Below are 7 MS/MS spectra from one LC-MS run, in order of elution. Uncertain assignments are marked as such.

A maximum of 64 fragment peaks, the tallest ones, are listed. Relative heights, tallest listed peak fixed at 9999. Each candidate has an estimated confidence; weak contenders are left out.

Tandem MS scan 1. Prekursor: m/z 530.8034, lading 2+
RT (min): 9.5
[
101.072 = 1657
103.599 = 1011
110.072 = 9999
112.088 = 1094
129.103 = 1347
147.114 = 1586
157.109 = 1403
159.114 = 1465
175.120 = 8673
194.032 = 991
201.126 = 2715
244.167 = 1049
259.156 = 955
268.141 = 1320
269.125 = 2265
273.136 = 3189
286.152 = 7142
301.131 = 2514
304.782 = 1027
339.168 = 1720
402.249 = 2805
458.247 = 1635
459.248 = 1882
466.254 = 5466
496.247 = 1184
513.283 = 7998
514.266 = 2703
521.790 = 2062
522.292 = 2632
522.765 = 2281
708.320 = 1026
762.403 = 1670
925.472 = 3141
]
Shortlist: unidentified

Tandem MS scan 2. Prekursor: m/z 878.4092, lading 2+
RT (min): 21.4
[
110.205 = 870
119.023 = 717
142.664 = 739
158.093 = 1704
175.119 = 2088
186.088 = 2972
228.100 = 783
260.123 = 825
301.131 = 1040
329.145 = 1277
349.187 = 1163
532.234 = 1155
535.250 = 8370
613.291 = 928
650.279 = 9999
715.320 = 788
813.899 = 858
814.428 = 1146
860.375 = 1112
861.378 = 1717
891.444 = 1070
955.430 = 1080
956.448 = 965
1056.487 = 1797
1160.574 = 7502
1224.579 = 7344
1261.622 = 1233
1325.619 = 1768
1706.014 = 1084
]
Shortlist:
#1 NASSATPATMTSM(ox)VSQR, 45%
#2 NASSATPATM(ox)TSMVSQR, 40%
The peaks do not settle the modification site.
Peak labels for the first candidate: 175.119: y1 +R | 955.430: y8 | 1056.487: y9 +T | 1224.579: y11 +PA | 1325.619: y12 +T | 186.088: b2 +NA | 532.234: b6 | 1160.574: y11-CH4SO | 1261.622: y12-CH4SO | 158.093: a2 | 260.123: int. SAT

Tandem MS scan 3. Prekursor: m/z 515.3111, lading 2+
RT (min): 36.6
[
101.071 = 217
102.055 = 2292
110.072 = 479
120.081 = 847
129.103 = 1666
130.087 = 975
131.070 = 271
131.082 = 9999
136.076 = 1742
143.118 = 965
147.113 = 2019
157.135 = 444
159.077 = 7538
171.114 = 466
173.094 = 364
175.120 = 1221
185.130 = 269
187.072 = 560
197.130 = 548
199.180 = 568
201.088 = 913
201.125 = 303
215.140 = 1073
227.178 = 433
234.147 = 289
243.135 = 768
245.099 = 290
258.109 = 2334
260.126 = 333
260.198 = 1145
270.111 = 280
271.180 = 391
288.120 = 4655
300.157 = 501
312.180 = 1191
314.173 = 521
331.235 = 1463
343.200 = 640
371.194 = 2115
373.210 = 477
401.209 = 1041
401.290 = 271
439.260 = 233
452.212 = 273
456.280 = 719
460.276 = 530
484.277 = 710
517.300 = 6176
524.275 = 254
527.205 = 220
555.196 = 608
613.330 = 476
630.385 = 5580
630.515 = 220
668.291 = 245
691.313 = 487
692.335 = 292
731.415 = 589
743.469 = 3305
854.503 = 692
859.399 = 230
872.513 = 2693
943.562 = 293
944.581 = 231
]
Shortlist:
#1 KGLPWTISK, 25%
Peak labels: 147.113: y1 +K | 234.147: y2 +S | 731.415: y6 | 129.103: y1-H2O | 130.087: y1-NH3
Likely interfering peptide: SAELIGEAIK (2+), giving 159.077: b2 | 260.198: y2 | 288.120: b3 | 331.235: y3 | 460.276: y4 | 517.300: y5 | 630.385: y6 | 743.469: y7 | 872.513: y8

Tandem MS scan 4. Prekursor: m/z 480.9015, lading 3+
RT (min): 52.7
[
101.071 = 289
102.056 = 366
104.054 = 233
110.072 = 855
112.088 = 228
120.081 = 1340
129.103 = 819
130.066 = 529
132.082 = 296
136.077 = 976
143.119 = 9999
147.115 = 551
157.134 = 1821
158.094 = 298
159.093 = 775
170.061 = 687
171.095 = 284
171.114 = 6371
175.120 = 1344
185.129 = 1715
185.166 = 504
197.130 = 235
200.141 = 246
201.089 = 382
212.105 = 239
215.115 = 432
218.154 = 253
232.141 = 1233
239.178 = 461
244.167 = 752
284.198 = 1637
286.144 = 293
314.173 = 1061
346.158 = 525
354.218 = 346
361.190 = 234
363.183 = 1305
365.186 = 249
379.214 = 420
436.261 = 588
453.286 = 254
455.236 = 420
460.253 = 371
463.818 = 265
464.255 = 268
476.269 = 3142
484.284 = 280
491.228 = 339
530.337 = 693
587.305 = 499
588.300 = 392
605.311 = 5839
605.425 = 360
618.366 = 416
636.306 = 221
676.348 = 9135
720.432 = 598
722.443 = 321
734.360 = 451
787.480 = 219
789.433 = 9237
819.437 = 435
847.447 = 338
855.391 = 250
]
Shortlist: none found

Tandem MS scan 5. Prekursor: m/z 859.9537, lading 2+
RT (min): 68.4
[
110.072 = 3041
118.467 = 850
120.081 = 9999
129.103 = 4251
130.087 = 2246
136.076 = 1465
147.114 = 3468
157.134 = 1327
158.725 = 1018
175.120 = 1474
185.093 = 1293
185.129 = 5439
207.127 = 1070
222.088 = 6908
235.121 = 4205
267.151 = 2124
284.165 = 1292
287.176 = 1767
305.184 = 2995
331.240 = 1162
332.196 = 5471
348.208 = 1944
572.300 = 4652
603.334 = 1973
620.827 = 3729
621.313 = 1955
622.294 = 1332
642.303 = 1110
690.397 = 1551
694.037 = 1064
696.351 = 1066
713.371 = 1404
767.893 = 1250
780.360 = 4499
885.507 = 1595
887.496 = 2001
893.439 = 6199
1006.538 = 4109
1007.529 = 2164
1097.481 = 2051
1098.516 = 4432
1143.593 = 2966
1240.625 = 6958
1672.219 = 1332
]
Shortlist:
#1 ALFFPHLIGTAMDGTK, 99%
Peak labels: 147.114: y1 +K | 305.184: y3 +GT | 622.294: y6 +AMD | 780.360: y8 +GT | 893.439: y9 +I | 1006.538: y10 +L | 1143.593: y11 +H | 572.300: y11^2 | 1240.625: y12 +P | 620.827: y12^2 | 767.893: y14^2 +FF | 185.129: b2 +AL | 332.196: b3 +F | 713.371: b6 +FPH | 129.103: y1-H2O | 130.087: y1-NH3 | 287.176: y3-H2O | 157.134: a2 | 207.127: int. PH-CO | 235.121: int. PH | 348.208: int. PHL | 110.072: H immonium | 120.081: F immonium

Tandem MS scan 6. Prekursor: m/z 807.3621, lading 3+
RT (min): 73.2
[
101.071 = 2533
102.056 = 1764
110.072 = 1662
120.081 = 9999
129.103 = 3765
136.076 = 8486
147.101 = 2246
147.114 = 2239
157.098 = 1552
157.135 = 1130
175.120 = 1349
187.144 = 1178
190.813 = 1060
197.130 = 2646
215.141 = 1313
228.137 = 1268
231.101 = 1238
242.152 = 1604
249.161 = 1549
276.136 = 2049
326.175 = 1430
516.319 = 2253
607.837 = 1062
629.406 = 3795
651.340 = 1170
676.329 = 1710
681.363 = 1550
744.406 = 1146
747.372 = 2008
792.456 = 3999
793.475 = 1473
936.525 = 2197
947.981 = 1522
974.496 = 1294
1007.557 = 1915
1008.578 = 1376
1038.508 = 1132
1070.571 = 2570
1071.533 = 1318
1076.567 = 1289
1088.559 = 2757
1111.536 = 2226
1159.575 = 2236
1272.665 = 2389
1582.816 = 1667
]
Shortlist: not identified

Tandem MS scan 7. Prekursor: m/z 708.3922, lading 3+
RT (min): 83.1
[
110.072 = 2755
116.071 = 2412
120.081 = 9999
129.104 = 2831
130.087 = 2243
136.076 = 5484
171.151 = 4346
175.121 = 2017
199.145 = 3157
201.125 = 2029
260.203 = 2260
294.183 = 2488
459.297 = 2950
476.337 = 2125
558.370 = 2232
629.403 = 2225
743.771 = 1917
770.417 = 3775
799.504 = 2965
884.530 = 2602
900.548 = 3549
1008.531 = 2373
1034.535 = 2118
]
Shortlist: unassigned

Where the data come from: The sample comes from Saccharomyces cerevisiae. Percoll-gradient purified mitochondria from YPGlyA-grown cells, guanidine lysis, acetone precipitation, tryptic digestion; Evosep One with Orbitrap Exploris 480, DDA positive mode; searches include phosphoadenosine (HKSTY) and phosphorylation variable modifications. Sample details: material: mitochondria; genotype: fmp40 deletion; method: Orbitrap Exploris 480, DDA positive mode. Digestion protease: trypsin. For these spectra the fragmentation method was HCD.